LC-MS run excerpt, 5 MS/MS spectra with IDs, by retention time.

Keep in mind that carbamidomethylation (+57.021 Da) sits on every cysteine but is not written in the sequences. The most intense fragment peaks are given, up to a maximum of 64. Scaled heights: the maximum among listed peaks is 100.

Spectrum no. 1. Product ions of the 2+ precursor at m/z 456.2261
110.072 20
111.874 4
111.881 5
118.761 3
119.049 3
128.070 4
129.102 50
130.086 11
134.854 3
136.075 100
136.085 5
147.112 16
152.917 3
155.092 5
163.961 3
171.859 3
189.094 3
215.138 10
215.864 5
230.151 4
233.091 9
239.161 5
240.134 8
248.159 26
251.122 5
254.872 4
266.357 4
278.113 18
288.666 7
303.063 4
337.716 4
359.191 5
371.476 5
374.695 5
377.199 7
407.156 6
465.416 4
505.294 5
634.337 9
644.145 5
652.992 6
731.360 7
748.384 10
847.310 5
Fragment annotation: 129.102 (y1-H2O); 130.086 (y1-NH3); 136.075 (Y immonium); 147.112 (y1); 230.151 (y2-H2O); 248.159 (y2); 278.113 (b2); 359.191 (y3-H2O); 374.695 (y6^2); 377.199 (y3); 407.156 (b3); 505.294 (y4); 634.337 (y5); 731.360 (y6-NH3); 748.384 (y6)
Possible sequences: {"YNEKETK": "99%"}
Mods: none; Species: Homo sapiens; Observed mass: 910.438 Da

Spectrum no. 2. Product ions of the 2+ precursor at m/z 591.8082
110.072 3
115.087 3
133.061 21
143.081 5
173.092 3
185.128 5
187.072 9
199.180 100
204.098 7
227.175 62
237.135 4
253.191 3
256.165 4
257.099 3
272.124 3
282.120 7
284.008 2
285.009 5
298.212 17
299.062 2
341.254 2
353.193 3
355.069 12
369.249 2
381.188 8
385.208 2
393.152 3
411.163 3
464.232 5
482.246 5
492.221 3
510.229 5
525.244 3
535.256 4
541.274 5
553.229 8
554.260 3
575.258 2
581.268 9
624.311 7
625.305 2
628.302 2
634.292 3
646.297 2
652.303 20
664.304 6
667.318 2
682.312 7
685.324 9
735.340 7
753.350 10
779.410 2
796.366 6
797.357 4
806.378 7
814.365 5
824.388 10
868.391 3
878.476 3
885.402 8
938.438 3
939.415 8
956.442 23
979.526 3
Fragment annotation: 110.072 (H immonium); 115.087 (internal AA-CO); 133.061 (y1); 143.081 (internal AA); 173.092 (internal TA); 185.128 (internal LA); 187.072 (y2-NH3); 199.180 (a2); 204.098 (y2); 227.175 (b2); 237.135 (internal HV); 256.165 (internal LAA); 272.124 (internal AAE); 282.120 (internal GSH); 298.212 (b3); 341.254 (a4); 369.249 (b4); 381.188 (internal GSHV); 385.208 (internal LAAE); 411.163 (internal EGSH); 541.274 (y5); 628.302 (y6); 667.318 (y7-H2O); 685.324 (y7); 779.410 (b8); 796.366 (y8-H2O); 814.365 (y8); 868.391 (y9-NH3); 878.476 (b9); 885.402 (y9); 938.438 (y10-H2O); 939.415 (y10-NH3); 956.442 (y10); 979.526 (b10)
Possible sequences: {"LLAAEGSHVTAN": "99%"}
Mods: none; Species: Homo sapiens; Observed mass: 1181.602 Da

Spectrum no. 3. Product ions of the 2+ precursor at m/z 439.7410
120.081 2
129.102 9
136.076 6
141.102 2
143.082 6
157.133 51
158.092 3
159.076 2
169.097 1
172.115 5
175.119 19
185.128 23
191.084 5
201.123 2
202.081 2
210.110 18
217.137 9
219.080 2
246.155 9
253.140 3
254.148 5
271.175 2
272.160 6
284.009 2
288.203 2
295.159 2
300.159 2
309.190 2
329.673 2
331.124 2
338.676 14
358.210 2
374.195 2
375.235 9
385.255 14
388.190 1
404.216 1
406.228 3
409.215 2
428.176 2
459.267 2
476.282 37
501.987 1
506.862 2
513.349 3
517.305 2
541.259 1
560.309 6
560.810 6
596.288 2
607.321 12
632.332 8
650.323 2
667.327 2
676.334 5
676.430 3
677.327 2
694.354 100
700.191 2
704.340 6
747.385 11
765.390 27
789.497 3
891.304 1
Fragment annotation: 157.133 (a2); 158.092 (y1-NH3); 159.076 (internal AS); 175.119 (y1); 185.128 (b2); 191.084 (internal SM-CO); 201.123 (internal SI); 219.080 (internal SM); 254.148 (b3-H2O); 271.175 (y2-NH3); 272.160 (b3); 288.203 (y2); 295.159 (y5-H2O^2); 338.676 (y6-H2O^2); 358.210 (y3-NH3); 374.195 (y7-H2O^2); 375.235 (y3); 476.282 (y4); 607.321 (y5); 677.327 (y6-NH3); 694.354 (y6); 747.385 (y7-H2O); 765.390 (y7)
Possible sequences: {"LASMTSIR": "99%"}
Mods: none; Species: Homo sapiens; Observed mass: 877.467 Da

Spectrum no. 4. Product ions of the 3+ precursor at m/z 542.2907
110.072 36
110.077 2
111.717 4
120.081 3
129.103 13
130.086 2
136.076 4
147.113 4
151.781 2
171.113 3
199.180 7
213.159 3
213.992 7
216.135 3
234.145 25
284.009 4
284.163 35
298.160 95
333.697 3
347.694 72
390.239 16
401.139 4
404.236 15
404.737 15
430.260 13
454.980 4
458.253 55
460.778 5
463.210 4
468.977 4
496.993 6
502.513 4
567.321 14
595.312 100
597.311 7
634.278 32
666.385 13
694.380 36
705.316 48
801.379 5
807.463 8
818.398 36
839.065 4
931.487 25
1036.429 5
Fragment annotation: 110.072 (H immonium); 129.103 (y1-H2O); 130.086 (y1-NH3); 147.113 (y1); 171.113 (internal LG); 213.159 (internal VI); 216.135 (y2-H2O); 234.145 (y2); 298.160 (b5^2); 347.694 (b6^2); 401.139 (internal GNND); 404.236 (b7^2); 404.737 (b7^2+i); 430.260 (a4); 458.253 (b4); 460.778 (b8^2); 463.210 (y4); 567.321 (a5); 595.312 (b5); 634.278 (y6); 666.385 (a6); 694.380 (b6); 705.316 (y7); 801.379 (y8-NH3); 807.463 (b7); 818.398 (y8); 931.487 (y9)
Possible sequences: {"RLGMHVIIAGNNDSK": "99%"}
Mods: none; Species: Homo sapiens; Observed mass: 1623.850 Da

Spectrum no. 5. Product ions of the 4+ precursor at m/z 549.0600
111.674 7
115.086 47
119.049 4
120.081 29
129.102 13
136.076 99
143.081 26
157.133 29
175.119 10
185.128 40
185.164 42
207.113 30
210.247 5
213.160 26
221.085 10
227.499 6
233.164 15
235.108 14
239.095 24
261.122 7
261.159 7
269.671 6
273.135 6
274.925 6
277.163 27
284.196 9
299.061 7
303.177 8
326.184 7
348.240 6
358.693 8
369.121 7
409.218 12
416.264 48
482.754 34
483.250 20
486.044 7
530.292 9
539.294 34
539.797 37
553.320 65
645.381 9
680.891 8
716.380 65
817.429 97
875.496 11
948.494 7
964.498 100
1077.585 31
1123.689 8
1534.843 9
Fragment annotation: 115.086 (a2); 120.081 (F immonium); 136.076 (Y immonium); 143.081 (b2); 157.133 (internal LA-CO); 175.119 (y1); 185.128 (internal LA); 185.164 (internal LV-CO); 207.113 (internal AY-CO); 213.160 (internal LV); 233.164 (internal LF-CO); 235.108 (internal AY); 261.159 (internal LF); 277.163 (y4^2); 284.196 (internal ALV); 303.177 (y2); 358.693 (y5^2); 409.218 (y6^2); 416.264 (y3); 482.754 (y7^2); 530.292 (y8-H2O^2); 539.294 (y8^2); 539.797 (y8^2+i); 553.320 (y4); 680.891 (y11^2); 716.380 (y5); 817.429 (y6); 964.498 (y7); 1077.585 (y8)
Possible sequences: {"AAYAQSKLALVLFTYHLQR": "99%"}
Mods: none; Species: Homo sapiens; Observed mass: 2192.211 Da

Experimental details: This sample is of Homo sapiens origin. Which fragmentation method? HCD.